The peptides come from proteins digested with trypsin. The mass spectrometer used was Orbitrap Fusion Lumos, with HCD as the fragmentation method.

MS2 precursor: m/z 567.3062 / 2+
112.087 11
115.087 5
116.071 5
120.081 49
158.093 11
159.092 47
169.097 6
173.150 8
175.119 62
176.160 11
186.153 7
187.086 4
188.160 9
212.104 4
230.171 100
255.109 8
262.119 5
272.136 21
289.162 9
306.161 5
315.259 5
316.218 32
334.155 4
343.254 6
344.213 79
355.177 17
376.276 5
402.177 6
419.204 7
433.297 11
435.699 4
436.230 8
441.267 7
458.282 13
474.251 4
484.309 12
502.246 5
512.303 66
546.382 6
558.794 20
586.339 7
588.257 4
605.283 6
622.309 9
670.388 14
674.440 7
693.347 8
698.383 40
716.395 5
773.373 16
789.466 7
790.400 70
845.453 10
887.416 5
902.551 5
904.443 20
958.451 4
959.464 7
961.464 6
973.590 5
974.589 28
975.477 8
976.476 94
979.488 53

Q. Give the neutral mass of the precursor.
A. 1132.598 Da, i.e. (m/z − 1.00728) × 2.

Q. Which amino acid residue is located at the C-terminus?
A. The residue is arginine (R).

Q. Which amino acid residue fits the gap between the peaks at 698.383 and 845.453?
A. It works out to 147.070, which fits phenylalanine (F) (residue mass 147.068).

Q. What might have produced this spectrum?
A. [+229.1629]-NPAWFNR (99%)

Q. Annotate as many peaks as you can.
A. 112.087 imm. R-17; 120.081 imm. F; 158.093 y1-17; 159.092 imm. W; 169.097 internal-PA; 175.119 y1; 230.171 cleaved tag; 262.119 internal-FN; 272.136 y2-17; 289.162 y2; 306.161 internal-WF-28; 316.218 a1; 334.155 internal-WF; 344.213 b1; 355.177 internal-PAW; 419.204 y3-17; 436.230 y3; 441.267 b2; 484.309 a3; 502.246 internal-PAWF; 512.303 b3; 558.794 prec-17^2+; 605.283 y4-17; 622.309 y4; 670.388 a4; 693.347 y5; 698.383 b4; 773.373 y6-17; 790.400 y6; 845.453 b5

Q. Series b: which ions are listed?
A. b1, b2, b3, b4 and b5.

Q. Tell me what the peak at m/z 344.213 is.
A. Peak m/z 344.213 -> b1: the first residue (N), charge 1+.